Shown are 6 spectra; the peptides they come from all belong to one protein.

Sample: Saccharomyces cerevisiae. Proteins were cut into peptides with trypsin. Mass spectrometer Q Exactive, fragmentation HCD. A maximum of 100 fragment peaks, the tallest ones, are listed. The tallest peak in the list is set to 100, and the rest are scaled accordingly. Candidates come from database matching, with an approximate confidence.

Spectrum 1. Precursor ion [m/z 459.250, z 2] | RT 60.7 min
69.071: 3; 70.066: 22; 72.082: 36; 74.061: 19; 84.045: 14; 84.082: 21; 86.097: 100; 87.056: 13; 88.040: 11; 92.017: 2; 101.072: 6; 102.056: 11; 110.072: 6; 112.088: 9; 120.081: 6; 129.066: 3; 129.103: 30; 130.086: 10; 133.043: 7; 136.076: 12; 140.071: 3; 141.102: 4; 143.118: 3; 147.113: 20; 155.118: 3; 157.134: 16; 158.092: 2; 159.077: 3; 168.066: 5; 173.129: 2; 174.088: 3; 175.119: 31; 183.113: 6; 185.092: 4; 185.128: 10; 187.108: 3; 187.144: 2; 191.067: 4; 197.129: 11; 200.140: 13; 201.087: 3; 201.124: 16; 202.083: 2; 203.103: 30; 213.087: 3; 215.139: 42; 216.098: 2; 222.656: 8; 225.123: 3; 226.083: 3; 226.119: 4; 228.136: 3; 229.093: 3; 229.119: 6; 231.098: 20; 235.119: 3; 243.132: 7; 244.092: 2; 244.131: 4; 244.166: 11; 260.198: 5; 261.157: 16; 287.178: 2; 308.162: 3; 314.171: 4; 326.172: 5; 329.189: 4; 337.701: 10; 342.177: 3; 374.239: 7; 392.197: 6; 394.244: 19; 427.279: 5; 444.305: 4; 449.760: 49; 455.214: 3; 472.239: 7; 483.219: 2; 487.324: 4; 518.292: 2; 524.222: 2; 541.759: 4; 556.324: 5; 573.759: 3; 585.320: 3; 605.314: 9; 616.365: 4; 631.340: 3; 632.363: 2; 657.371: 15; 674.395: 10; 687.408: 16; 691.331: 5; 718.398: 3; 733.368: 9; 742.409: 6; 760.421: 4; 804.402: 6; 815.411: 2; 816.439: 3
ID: TEAEILNK (prob. 99%)
Marked peaks: y1 +K = 147.113, y2 +N = 261.157, y3 +L = 374.239, y4 +I = 487.324, y4^2+ = 244.166, y5 +E = 616.365, y6 +A = 687.408, y7 +E = 816.439, b2 +TE = 231.098, y1-H2O = 129.103, y1-NH3 = 130.086, y2-NH3 = 244.131, b2-H2O = 213.087, a1 = 74.061, a2 = 203.103, int. AEI = 314.171, immonium E-H2O = 84.045, immonium K-NH3 = 84.082, immonium L/I = 86.097, immonium N = 87.056, immonium E = 102.056

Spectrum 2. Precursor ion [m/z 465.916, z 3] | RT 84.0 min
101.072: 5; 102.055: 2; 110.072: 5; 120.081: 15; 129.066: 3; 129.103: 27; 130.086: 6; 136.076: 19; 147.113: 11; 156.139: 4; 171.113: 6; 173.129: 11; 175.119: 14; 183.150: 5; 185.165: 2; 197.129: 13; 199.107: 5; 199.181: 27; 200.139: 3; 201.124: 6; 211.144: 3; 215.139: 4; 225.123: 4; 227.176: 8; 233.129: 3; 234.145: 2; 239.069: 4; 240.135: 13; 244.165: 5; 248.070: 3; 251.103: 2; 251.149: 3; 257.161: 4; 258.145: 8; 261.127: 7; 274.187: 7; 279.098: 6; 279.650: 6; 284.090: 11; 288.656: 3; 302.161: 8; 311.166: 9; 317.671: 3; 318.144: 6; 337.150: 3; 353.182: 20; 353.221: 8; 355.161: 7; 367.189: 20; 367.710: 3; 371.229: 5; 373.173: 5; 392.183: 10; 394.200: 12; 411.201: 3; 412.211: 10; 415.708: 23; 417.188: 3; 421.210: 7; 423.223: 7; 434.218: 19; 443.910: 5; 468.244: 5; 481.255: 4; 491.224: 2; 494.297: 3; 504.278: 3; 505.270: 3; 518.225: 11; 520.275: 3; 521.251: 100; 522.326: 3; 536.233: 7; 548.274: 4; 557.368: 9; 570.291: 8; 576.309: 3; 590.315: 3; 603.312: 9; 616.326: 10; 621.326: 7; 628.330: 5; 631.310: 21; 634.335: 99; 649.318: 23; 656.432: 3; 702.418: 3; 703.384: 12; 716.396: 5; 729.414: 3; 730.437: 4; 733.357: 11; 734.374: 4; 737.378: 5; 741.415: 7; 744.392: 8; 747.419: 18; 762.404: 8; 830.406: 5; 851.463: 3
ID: EKDYIILSC[Carbamidomethyl]VR (prob. 99%)
Marked peaks: y1 +R = 175.119, y2 +V = 274.187, y3 +C[Carbamidomethyl] = 434.218, y4 +S = 521.251, y4^2+ = 261.127, y5 +L = 634.335, y5^2+ = 317.671, y6 +I = 747.419, b2 +EK = 258.145, b3 +D = 373.173, b4 +Y = 536.233, b5 +I = 649.318, b6 +I = 762.404, y2-NH3 = 257.161, y3-NH3 = 417.188, y5-H2O = 616.326, y6-H2O = 729.414, b2-H2O = 240.135, b3-H2O = 355.161, b4-H2O = 518.225, b5-H2O = 631.310, b6-H2O = 744.392, a1 = 102.055, a5 = 621.326, int. LS-CO = 173.129, int. II-CO = 199.181, int. LS = 201.124, int. II = 227.176, int. SC[Carbamidomethyl] = 248.070, int. DY-CO = 251.103, int. DY = 279.098, int. DYI = 392.183, int. DYII = 505.270, int. KDYI = 520.275, immonium Y = 136.076

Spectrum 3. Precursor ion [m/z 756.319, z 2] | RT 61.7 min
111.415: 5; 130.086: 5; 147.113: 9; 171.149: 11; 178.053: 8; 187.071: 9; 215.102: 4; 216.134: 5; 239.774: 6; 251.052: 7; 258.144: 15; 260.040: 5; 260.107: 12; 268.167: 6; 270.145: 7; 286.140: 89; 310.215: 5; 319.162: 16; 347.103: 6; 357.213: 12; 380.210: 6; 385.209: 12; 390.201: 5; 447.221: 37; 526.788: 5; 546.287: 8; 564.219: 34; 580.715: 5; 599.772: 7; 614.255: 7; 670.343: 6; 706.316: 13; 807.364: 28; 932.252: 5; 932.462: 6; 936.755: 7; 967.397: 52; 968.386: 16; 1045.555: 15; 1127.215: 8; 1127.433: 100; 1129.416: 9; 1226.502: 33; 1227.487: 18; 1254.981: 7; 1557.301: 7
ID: ADVVC[Carbamidomethyl]C[Carbamidomethyl]TC[Carbamidomethyl]VGAGDK (prob. 99%)
Marked peaks: y1 +K = 147.113, y3 +GD = 319.162, y4 +A = 390.201, y5 +G = 447.221, y6 +V = 546.287, y7 +C[Carbamidomethyl] = 706.316, y8 +T = 807.364, y9 +C[Carbamidomethyl] = 967.397, y10 +C[Carbamidomethyl] = 1127.433, y10^2+ = 564.219, y11 +V = 1226.502, b2 +AD = 187.071, b3 +V = 286.140, b4 +V = 385.209, y1-NH3 = 130.086, a3 = 258.144, a4 = 357.213, int. DV = 215.102, int. VC[Carbamidomethyl] = 260.107

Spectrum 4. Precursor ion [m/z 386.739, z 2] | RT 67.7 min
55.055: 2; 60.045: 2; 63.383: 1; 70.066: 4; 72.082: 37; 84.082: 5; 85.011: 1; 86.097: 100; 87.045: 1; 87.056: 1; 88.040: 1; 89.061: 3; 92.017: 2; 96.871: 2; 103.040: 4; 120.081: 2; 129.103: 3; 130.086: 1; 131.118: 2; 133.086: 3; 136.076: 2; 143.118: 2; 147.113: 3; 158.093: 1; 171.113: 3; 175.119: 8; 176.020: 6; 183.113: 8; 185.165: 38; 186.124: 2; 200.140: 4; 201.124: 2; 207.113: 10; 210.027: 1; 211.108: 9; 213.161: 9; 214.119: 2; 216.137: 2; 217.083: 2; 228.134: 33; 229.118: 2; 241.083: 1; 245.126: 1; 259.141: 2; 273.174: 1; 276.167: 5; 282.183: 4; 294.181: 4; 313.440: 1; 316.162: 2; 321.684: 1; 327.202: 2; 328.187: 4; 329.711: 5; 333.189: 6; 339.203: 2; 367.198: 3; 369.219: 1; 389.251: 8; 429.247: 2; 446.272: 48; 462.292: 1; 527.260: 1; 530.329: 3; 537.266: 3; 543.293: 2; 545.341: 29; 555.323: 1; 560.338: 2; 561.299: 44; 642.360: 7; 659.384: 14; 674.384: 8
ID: LNVGLTR (prob. 99%)
Marked peaks: y1 +R = 175.119, y2 +T = 276.167, y3 +L = 389.251, y4 +G = 446.272, y5 +V = 545.341, y5^2+ = 273.174, y6 +N = 659.384, b2 +LN = 228.134, b3 +V = 327.202, y1-NH3 = 158.093, y2-NH3 = 259.141, y4-NH3 = 429.247, y6-NH3 = 642.360, y6-NH3^2+ = 321.684, b2-NH3 = 211.108, b4-NH3 = 367.198, a2 = 200.140, int. GL-CO = 143.118, int. GL = 171.113, int. NV-CO = 186.124, int. NV = 214.119, immonium V = 72.082, immonium L/I = 86.097, immonium N = 87.056

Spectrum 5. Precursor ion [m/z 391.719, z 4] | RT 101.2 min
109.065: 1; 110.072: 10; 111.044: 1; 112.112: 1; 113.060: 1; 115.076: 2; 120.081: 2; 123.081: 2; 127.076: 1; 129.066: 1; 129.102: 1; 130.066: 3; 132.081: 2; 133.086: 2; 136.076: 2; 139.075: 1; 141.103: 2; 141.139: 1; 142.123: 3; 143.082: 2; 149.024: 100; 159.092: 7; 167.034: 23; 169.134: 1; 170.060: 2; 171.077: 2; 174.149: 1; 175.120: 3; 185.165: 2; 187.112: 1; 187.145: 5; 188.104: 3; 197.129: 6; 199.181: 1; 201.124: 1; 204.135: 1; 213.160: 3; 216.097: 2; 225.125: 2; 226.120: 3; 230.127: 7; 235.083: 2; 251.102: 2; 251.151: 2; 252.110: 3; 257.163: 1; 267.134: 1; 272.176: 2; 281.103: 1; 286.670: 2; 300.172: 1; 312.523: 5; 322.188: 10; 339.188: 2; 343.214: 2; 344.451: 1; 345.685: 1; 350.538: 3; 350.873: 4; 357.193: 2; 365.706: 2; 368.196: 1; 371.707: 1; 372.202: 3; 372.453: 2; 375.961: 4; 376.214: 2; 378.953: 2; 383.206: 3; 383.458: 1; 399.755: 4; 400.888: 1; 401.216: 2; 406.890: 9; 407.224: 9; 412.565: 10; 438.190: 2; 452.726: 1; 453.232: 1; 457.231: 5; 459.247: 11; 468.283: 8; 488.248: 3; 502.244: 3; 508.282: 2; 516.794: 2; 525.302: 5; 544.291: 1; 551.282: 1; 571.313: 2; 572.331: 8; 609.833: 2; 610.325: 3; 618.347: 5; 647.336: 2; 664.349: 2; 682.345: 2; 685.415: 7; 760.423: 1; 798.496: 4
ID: NTLWNHLLIHFR (prob. 99%)
Marked peaks: y1 +R = 175.120, y2 +F = 322.188, y3 +H = 459.247, y3^2+ = 230.127, y4 +I = 572.331, y4^2+ = 286.670, y5 +L = 685.415, y5^2+ = 343.214, y6 +L = 798.496, y6^2+ = 399.755, y7^2+ +H = 468.283, y7^3+ = 312.523, y8^2+ +N = 525.302, y8^3+ = 350.538, y9^2+ +W = 618.347, y9^3+ = 412.565, b2 +NT = 216.097, y8-NH3^2+ = 516.794, y9-NH3^2+ = 609.833, a2 = 188.104, int. TLW-H2O = 383.206, int. TLW = 401.216, int. WNH = 438.190, immonium H = 110.072, immonium F = 120.081, immonium W = 159.092

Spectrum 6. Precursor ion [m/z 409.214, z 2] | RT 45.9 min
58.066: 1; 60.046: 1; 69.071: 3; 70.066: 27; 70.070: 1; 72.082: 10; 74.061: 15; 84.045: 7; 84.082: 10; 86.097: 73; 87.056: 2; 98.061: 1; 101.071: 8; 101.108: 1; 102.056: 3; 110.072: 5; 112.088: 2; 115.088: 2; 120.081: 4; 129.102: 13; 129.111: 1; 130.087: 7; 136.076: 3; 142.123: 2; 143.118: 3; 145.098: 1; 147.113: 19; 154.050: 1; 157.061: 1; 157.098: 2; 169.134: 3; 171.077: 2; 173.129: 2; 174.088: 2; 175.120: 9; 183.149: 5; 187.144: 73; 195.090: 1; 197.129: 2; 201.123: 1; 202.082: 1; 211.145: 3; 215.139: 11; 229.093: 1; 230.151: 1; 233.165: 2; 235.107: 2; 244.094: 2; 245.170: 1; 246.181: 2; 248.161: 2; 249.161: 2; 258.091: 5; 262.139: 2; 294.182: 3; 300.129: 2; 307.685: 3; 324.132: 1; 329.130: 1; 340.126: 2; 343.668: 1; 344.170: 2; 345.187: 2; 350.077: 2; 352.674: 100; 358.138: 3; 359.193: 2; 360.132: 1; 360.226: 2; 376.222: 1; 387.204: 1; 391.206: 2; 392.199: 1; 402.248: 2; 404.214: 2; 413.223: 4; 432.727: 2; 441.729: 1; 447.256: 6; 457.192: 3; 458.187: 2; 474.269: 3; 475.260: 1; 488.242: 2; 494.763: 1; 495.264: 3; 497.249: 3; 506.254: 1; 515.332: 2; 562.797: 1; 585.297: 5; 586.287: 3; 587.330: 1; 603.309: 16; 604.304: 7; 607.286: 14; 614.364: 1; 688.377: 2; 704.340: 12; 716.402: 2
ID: IPC[Carbamidomethyl]AQTK (prob. 99%)
Marked peaks: y1 +K = 147.113, y2 +T = 248.161, y3 +Q = 376.222, y4 +A = 447.256, y5 +C[Carbamidomethyl] = 607.286, y6 +P = 704.340, y6^2+ = 352.674, b2 +IP = 211.145, y1-H2O = 129.102, y1-NH3 = 130.087, y2-H2O = 230.151, y3-NH3 = 359.193, y6-H2O^2+ = 343.668, a2 = 183.149, int. PC[Carbamidomethyl] = 258.091, int. PC[Carbamidomethyl]A = 329.130, int. C[Carbamidomethyl]AQ = 360.132, immonium P = 70.066, immonium T = 74.061, immonium Q-NH3 = 84.045, immonium K-NH3 = 84.082, immonium L/I = 86.097, immonium Q = 101.071, immonium K = 101.108

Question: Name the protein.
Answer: ATP-dependent helicase NAM7 (NAM7, P30771).

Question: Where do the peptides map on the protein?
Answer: IPCAQTK (150-156), TEAEILNK (539-546), ADVVCCTCVGAGDK (547-560), EKDYIILSCVR (769-779), LNVGLTR (795-801), NTLWNHLLIHFR (818-829).

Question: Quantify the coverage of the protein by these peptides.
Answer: 59/971 residues (6%).